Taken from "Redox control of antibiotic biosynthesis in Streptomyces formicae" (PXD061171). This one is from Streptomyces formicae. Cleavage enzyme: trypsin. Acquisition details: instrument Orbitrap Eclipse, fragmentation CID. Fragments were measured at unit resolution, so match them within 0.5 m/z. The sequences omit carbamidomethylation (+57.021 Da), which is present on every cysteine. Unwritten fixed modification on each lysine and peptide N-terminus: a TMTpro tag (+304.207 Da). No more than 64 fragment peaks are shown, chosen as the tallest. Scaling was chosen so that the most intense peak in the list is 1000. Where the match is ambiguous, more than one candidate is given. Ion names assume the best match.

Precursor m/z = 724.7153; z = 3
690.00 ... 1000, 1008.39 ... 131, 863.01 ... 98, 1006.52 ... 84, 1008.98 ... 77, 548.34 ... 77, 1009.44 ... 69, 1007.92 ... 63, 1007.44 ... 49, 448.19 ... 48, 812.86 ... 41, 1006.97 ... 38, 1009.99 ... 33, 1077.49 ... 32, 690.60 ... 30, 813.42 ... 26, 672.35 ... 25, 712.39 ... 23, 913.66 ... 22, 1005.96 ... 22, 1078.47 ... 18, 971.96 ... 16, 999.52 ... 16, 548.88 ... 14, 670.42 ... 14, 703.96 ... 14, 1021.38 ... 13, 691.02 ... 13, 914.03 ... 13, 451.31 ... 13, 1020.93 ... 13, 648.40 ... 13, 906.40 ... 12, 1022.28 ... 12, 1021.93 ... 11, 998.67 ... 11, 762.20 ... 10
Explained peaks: y(3) +SWR 448.19, y(8) 1077.49, y(10)++ +KD 812.86, b(8)++ 712.39, b(10)++ +WD 863.01, y(8) iso1 1078.47
Top candidate: GADKDTVQWDSWR - 0.90
Modifications: only the fixed ones
Theoretical neutral mass: 2171.1257 Da
Mass error: -0.7 ppm
Cleavages seen: 4 of 12
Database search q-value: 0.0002
From protein: Putative DNA-binding protein (KY5_5984c, A0A291QHC9)
Position in protein: 131-143
Species: Streptomyces formicae
Neutral mass: 2171.124 Da
Order taken from the database: G1-D3, K4-D5, T6-Q8, W9-D10, S11-R13